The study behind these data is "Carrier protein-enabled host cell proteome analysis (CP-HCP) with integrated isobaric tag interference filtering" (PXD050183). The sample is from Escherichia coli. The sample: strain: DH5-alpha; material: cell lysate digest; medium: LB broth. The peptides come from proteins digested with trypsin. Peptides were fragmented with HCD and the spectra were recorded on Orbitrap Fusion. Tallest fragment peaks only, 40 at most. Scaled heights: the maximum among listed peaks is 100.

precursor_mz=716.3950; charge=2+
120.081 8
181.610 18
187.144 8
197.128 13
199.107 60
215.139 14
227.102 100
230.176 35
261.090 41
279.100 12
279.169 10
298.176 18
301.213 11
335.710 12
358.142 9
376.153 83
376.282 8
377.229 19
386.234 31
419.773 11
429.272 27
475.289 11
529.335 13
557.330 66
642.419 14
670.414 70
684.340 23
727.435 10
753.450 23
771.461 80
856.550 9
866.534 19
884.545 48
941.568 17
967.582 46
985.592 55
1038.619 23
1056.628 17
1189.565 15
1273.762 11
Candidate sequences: {"(tmt)-AQQLTLTAPEM": "99%"}
PTMs: a TMT 6/10/11-plex tag on the N-terminus; Calculated mass: 1430.7642 Da; Share of listed intensity explained: 77%; Backbone bonds with an ion: 9 of 10; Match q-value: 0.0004; Protein: Catalase-peroxidase 1 (katG1, Q7A978); Residues: 599-609
Fragment ions: 227.102 -> PE internal, 376.153 -> y3, 771.461 -> b5, 670.414 -> b4, 557.330 -> b3, 199.107 -> PE-CO internal, 985.592 -> b7, 884.545 -> b6, 967.582 -> b7-H2O, 261.090 -> y2-H2O, 429.272 -> b2, 1038.619 -> b8-H2O, 753.450 -> b5-H2O, 866.534 -> b6-H2O, 1056.628 -> b8, 642.419 -> a4, 215.139 -> LT internal, 197.128 -> LT-H2O internal, 529.335 -> a3, 279.100 -> y2, 301.213 -> b1, 358.142 -> y3-H2O, 856.550 -> a6, 187.144 -> LT-CO internal